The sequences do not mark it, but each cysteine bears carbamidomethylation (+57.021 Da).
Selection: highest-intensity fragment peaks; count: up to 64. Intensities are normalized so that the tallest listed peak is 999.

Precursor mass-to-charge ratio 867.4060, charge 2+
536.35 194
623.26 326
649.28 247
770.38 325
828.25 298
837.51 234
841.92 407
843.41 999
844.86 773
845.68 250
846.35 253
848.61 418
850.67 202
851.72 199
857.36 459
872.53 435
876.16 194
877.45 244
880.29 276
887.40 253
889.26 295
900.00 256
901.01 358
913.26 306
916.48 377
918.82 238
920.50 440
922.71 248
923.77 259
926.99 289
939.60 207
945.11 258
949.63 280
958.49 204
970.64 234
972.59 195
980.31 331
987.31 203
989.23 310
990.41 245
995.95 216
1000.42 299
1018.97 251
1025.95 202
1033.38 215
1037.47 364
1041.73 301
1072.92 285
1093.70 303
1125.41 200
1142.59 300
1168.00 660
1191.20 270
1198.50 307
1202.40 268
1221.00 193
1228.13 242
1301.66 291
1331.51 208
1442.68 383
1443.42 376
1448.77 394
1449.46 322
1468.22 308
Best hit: [Carbamyl]-SLEYLDLSFNQM[Oxidation]SK, probability 35%
Neutral mass: 1732.797 Da
Fragment assignments: 536.35 = b4 | 623.26 = y5 | 649.28 = b5 | 770.38 = y6 | 857.36 = y7 | 877.45 = b7 | 970.64 = y8 | 1198.50 = y10

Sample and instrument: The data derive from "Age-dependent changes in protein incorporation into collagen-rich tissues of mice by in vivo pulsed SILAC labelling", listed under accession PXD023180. Origin (species): Mus musculus. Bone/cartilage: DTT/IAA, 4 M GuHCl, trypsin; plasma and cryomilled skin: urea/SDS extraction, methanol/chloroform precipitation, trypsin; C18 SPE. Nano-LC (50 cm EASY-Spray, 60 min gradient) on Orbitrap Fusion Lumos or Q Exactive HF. Sample conditions: treatment: pulsed SILAC heavy lysine diet. Digestion enzyme: trypsin. Peptide fragmentation: CID. The fragment scans are low resolution (about ±0.5 m/z).